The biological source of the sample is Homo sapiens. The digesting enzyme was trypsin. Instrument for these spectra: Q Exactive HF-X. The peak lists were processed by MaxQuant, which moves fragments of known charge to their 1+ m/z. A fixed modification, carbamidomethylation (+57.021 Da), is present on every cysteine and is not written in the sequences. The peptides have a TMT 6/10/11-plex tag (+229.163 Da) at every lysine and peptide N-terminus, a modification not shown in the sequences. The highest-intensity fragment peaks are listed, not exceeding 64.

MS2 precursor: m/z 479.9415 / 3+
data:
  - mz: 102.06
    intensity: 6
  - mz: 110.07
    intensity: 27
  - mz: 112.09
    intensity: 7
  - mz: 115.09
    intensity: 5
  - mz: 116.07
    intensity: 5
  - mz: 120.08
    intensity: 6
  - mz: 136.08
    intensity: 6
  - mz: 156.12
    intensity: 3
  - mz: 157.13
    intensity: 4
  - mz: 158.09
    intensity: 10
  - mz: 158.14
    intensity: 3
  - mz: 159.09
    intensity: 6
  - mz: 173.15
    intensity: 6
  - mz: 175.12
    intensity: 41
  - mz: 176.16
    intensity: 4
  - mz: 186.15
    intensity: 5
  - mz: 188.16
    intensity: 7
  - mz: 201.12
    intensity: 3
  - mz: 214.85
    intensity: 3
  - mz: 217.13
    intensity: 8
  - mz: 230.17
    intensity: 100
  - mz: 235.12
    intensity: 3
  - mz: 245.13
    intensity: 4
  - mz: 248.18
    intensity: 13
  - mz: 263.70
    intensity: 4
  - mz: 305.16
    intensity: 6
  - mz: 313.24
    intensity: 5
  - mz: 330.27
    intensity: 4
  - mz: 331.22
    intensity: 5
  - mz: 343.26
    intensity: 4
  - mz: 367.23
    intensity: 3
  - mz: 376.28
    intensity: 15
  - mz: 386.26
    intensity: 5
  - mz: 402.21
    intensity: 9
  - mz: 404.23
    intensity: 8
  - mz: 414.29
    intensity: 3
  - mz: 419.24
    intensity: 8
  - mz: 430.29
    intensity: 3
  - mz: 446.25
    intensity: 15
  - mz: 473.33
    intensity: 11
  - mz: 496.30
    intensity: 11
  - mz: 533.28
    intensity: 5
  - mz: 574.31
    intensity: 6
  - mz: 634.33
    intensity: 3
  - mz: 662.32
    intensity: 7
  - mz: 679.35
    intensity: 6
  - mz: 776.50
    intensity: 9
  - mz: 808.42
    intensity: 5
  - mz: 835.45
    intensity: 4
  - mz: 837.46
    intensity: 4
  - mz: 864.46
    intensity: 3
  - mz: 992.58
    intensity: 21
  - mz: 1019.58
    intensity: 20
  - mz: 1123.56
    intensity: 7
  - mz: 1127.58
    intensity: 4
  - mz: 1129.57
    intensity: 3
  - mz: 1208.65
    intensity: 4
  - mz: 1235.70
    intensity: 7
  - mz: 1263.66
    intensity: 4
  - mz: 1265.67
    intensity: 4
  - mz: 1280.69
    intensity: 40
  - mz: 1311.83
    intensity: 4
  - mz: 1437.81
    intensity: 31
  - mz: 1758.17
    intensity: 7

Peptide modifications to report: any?
No reportable modification.

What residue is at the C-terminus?
Arginine, symbol R.

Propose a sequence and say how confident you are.
TDSEKPFR
Probability: 0.99

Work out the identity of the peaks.
Imm-E: 102.06
Imm-R-NH3: 112.09
Imm-F: 120.08
y1-NH3: 158.09
y1: 175.12
cleaved tag: 230.17
y2-NH3: 305.16
b1: 331.22
y3-NH3: 402.21
y3: 419.24
b2: 446.25
b3: 533.28
a4: 634.33
b4: 662.32
y4: 776.50
y6: 992.58
b5: 1019.58
precursor: 1437.81

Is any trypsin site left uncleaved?
Count: 0.

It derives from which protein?
Thyroid hormone receptor-associated protein 3 (THRAP3, Q9Y2W1), residues 397 to 404.

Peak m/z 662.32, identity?
The ion observed at m/z 662.32 is b4. It represents the first 4 residues (TDSE), charge 1+.

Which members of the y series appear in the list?
y1, y3, y4 and y6.